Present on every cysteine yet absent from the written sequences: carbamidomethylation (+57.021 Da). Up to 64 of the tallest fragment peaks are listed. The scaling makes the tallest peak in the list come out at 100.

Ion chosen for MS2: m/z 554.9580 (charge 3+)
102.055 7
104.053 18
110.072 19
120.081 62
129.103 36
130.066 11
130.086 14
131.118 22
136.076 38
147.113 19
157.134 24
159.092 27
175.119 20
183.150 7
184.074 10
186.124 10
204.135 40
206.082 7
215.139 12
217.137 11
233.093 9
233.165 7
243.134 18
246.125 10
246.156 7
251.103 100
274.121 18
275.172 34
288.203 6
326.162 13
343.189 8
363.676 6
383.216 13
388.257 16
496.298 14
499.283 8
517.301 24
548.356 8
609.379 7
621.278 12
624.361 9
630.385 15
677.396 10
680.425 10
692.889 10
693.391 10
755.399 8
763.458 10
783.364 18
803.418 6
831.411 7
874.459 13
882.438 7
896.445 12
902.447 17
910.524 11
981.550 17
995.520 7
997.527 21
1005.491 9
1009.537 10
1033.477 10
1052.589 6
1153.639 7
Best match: DYWRPLAMIELAGK (confidence 0.99)
Formula: C77H119N19O20S; Intensity explained: 52%; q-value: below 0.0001; Precursor neutral mass: 1661.852 Da
Identified fragments:
m/z 147.113: y(1)
m/z 204.135: y(2)
m/z 275.172: y(3)
m/z 388.257: y(4)
m/z 517.301: y(5)
m/z 630.385: y(6)
m/z 692.889: y(12)++
m/z 621.278: b(4)
m/z 831.411: b(6)
m/z 902.447: b(7)
m/z 1033.477: b(8)
m/z 129.103: y(1)-H2O
m/z 130.086: y(1)-NH3
m/z 186.124: y(2)-H2O
m/z 499.283: y(5)-H2O
m/z 251.103: a(2)
m/z 803.418: a(6)
m/z 874.459: a(7)
m/z 215.139: internal IE-CO
m/z 243.134: internal IE
m/z 343.189: internal WR
m/z 102.055: immonium E
m/z 104.053: immonium M
m/z 136.076: immonium Y
m/z 159.092: immonium W
m/z 693.391: y(12)++ isotope

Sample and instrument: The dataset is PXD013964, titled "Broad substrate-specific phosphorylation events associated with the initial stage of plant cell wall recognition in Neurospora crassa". The specimen is from Neurospora crassa. Experimental condition: strain: FGSC 2489; genotype: wild type; medium: Vogel's salts, pre-grown on 2% sucrose; treatment: D-galacturonic acid + L-rhamnose; dose: 1 mM each; time: 2 minute. Digested with trypsin. Mass spectrometer used: Q Exactive.